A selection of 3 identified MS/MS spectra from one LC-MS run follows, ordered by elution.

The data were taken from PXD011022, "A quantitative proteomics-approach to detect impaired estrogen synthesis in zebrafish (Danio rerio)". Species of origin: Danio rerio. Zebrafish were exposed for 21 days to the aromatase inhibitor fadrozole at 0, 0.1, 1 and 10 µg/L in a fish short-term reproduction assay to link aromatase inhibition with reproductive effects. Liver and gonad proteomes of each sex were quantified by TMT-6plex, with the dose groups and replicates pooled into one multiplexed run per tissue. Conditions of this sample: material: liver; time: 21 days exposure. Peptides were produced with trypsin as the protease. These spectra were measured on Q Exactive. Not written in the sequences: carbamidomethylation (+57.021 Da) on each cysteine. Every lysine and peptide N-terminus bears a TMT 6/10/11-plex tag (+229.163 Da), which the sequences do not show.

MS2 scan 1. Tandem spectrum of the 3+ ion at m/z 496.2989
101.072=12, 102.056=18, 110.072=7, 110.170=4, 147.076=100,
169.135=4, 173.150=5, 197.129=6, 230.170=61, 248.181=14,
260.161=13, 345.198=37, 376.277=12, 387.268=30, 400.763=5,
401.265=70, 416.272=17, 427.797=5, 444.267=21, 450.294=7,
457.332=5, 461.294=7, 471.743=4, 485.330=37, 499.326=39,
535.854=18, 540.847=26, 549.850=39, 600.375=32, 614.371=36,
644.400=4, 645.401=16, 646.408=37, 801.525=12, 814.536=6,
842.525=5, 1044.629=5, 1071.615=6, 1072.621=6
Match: DVKPVTEIQ
Conf.: very strong, 99%
Termini: one end was not made by the enzyme
Peaks accounted for: 147.076 y1 | 401.265 b3++ | 230.170 intact tag | 549.850 b6++ | 499.326 b5++ | 345.198 b1 | 614.371 b7++ | 540.847 b6-H2O++ | 444.267 b2 | 102.056 imm(E) | 416.272 a2 | 260.161 y2 | 801.525 b3 | 101.072 imm(Q) | 197.129 PV internal | 457.332 VK internal | 169.135 PV-CO internal

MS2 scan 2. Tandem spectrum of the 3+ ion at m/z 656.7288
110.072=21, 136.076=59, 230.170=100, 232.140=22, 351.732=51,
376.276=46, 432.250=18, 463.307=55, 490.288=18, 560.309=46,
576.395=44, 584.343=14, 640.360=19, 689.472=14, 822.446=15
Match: KDFETAQLLSK picked at isotope +1
Conf.: very strong, 99%
Peaks accounted for: 230.170 intact tag | 463.307 y2 | 351.732 b2++ | 376.276 y1 | 576.395 y3 | 689.472 y4

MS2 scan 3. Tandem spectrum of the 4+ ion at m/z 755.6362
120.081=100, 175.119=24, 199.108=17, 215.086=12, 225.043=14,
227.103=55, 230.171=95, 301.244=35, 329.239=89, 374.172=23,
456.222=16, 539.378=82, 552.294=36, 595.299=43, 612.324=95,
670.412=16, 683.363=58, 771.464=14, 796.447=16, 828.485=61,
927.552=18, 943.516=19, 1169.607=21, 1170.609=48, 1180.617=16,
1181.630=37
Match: VPLMTGVTDDDGGFTLPEFIAPPGWR picked at isotope +2
Conf.: strong, 90%
Peaks accounted for: 120.081 imm(F) | 612.324 y5 | 230.171 intact tag | 329.239 b1 | 539.378 b3 | 828.485 b6 | 683.363 y6 | 227.103 PE internal | 1170.609 y10 isotope | 595.299 y5-NH3 | 301.244 a1 | 175.119 y1 | 374.172 PEF internal | 1169.607 y10 | 943.516 y8 | 927.552 b7 | 199.108 PE-CO internal | 796.447 y7 | 670.412 b4 | 771.464 b5